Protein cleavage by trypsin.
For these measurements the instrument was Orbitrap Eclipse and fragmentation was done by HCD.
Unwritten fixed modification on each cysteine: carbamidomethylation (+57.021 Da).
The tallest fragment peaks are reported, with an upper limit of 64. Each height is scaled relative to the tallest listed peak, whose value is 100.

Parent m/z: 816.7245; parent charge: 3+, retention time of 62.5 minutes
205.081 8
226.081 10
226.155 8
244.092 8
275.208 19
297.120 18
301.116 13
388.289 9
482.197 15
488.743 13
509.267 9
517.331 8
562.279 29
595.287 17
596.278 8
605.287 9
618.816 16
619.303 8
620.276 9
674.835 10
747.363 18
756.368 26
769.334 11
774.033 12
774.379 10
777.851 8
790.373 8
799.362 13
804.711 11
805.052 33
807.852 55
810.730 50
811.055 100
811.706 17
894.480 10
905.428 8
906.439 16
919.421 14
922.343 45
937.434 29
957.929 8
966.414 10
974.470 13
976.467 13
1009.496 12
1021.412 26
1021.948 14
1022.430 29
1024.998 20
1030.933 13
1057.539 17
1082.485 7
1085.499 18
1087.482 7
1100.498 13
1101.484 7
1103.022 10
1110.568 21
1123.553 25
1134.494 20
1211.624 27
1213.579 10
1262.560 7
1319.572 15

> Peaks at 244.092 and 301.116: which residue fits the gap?
Peak-to-peak difference 57.024; matches glycine (G), residue mass 57.021.

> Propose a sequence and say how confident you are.
* ENGVTHAIDYHTTDYVDEIKK	almost certain, 99%

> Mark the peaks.
* 275.208 = y2+
* 388.289 = y3+
* 517.331 = y4+
* 894.480 = y7+
* 1110.568 = y9+
* 1211.624 = y10+
* 674.835 = y11++
* 756.368 = y12++
* 974.470 = y16++
* 1024.998 = y17++
* 244.092 = b2+
* 301.116 = b3+
* 937.434 = b9+
* 1100.498 = b10+
* 777.851 = b14++
* 966.414 = b17++
* 1030.933 = b18++
* 1087.482 = b19++
* 747.363 = y12-H2O++
* 226.081 = b2-H2O+
* 620.276 = b6-H2O+
* 919.421 = b9-H2O+
* 1082.485 = b10-H2O+
* 769.334 = b14-NH3++
* 1021.948 = b18-H2O++
* 1022.430 = b18-NH3++
* 810.730 = precursor-H2O+++
* 811.055 = precursor-NH3+++

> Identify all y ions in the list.
y2, y3, y4, y7, y9, y10, y11, y12, y16 and y17.

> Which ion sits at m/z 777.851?
The annotation at m/z 777.851 is b14++, which stands for the first 14 residues (ENGVTHAIDYHTTD), charge 2+.

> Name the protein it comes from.
Synaptic vesicle membrane protein VAT-1 homolog (A0A8C2LCW7), residues 244 to 264; the same sequence is also encoded elsewhere (other genes: 3).